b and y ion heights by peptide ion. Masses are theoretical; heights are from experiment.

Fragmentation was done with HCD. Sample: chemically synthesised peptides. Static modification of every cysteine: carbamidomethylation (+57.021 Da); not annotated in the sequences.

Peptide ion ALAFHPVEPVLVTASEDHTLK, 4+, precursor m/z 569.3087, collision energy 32
> 147.113/3 y1
> 185.128/47 b2
> 256.166/3 b3
> 260.197/3 y2
> 361.245/9 y3
> 415.206/8 y7++
> 450.725/8 y8++
> 470.593/4 y13+++
> 481.758/9 b9++
> 498.303/18 y4
> 501.249/23 y9++
> 540.293/8 b5
> 550.783/13 y10++
> 607.325/10 y11++
> 613.330/11 y5
> 697.369/4 y19+++
> 705.385/7 y13++
> 829.405/59 y7
> 865.457/26 b8
> 867.967/10 y16++
> 900.442/53 y8
> 1001.490/100 y9
> 1061.578/17 b10
> 1100.558/25 y10
> 1213.642/12 y11
> 1409.763/6 y13

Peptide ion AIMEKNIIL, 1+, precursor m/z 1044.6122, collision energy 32
> 185.128/21 b2
> 316.169/30 b3
> 445.212/29 b4
> 573.307/20 b5
> 600.408/16 y5
> 687.349/100 b6
> 800.433/88 b7
> 913.518/28 b8

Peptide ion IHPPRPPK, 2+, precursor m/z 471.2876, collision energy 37
> 147.113/1 y1
> 244.166/2 y2
> 251.150/46 b2
> 341.218/7 y3
> 346.216/9 y6++
> 414.746/3 y7++
> 497.319/5 y4
> 594.372/14 y5
> 691.425/100 y6

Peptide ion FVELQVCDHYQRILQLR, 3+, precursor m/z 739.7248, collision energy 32
> 175.119/31 y1
> 247.144/46 b2
> 288.203/3 y2
> 376.187/32 b3
> 463.798/5 y7++
> 489.271/8 b4
> 545.330/4 y8++
> 613.859/97 y9++
> 617.329/5 b5
> 671.373/11 y10++
> 751.388/43 y11++
> 800.922/61 y12++
> 864.952/61 y13++
> 921.494/65 y14++
> 986.015/100 y15++
> 1035.549/13 y16++

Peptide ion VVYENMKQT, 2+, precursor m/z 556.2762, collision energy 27
> 120.066/18 y1
> 199.144/50 b2
> 248.124/6 y2
> 362.207/5 b3
> 376.219/11 y3
> 457.208/12 y7++
> 491.250/2 b4
> 496.747/3 b8++
> 507.260/5 y4
> 605.293/2 b5
> 621.302/20 y5
> 736.333/5 b6
> 750.345/20 y6
> 864.428/4 b7
> 913.408/100 y7
> 992.487/7 b8
> 1012.477/11 y8

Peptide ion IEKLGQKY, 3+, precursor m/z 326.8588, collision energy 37
> 182.081/43 y1
> 243.134/2 b2
> 310.176/100 y2
> 368.721/2 y6++
> 371.229/15 b3
> 438.235/5 y3
> 495.256/20 y4
> 608.340/12 y5

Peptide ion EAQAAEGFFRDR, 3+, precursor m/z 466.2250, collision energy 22
> 175.119/2 y1
> 201.087/4 b2
> 329.146/2 b3
> 399.206/20 y6++
> 463.728/42 y7++
> 499.246/75 y8++
> 534.765/100 y9++
> 598.794/27 y10++
> 634.313/3 y11++

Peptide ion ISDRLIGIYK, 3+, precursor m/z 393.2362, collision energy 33
> 147.113/90 y1
> 201.123/6 b2
> 236.629/2 b4++
> 310.176/88 y2
> 423.260/6 y3
> 431.779/14 y7++
> 472.251/23 b4
> 480.282/21 y4
> 489.293/12 y8++
> 532.809/88 y9++
> 585.336/20 b5
> 593.366/4 y5
> 698.420/1 b6
> 706.450/3 y6
> 755.441/100 b7

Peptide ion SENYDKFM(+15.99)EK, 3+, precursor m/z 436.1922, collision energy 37
> 147.113/79 y1
> 217.082/100 b2
> 276.155/54 y2
> 331.125/7 b3
> 349.681/21 y5++
> 407.194/36 y6++
> 423.191/79 y3
> 488.726/25 y7++
> 545.747/4 y8++
> 570.259/89 y4
> 698.354/36 y5
> 813.381/39 y6
> 976.444/7 y7

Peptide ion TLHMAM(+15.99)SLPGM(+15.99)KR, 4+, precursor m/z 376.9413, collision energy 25
> 175.119/10 y1
> 215.139/6 b2
> 242.123/2 b4++
> 277.641/2 b5++
> 302.665/100 y5++
> 303.214/4 y2
> 351.159/3 b6++
> 352.198/22 b3
> 359.207/7 y6++
> 402.723/14 y7++
> 430.875/11 y11+++
> 468.570/17 y12+++
> 476.241/7 y8++
> 483.238/5 b4
> 507.271/15 y4
> 511.760/6 y9++
> 554.276/15 b5
> 577.280/8 y10++
> 604.324/80 y5
> 701.311/1 b6
> 717.408/2 y6
> 788.343/5 b7
> 804.440/2 y7

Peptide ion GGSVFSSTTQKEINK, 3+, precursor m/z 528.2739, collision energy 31
> 115.050/3 b2
> 147.113/8 y1
> 202.082/11 b3
> 261.156/8 y2
> 301.151/2 b4
> 374.240/4 y3
> 430.745/2 y7++
> 481.269/5 y8++
> 503.282/7 y4
> 524.785/15 y9++
> 568.301/40 y10++
> 631.377/5 y5
> 641.836/100 y11++
> 691.370/10 y12++
> 734.886/4 y13++
> 759.436/3 y6
> 860.484/4 y7
> 961.531/3 y8
> 1048.563/4 y9
> 1135.595/3 y10

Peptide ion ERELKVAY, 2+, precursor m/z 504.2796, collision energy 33
> 182.081/100 y1
> 253.118/56 y2
> 286.151/4 b2
> 328.690/5 b5++
> 352.187/2 y3
> 378.224/37 b6++
> 413.743/43 b7++
> 415.194/8 b3
> 439.758/7 y7++
> 480.282/2 y4
> 528.278/23 b4
> 656.373/85 b5
> 755.441/39 b6

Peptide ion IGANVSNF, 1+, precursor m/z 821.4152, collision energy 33
> 166.086/10 y1
> 171.113/23 b2
> 242.150/26 b3
> 280.129/25 y2
> 356.193/100 b4
> 367.161/12 y3
> 455.261/73 b5
> 466.230/6 y4
> 542.293/19 b6
> 656.336/5 b7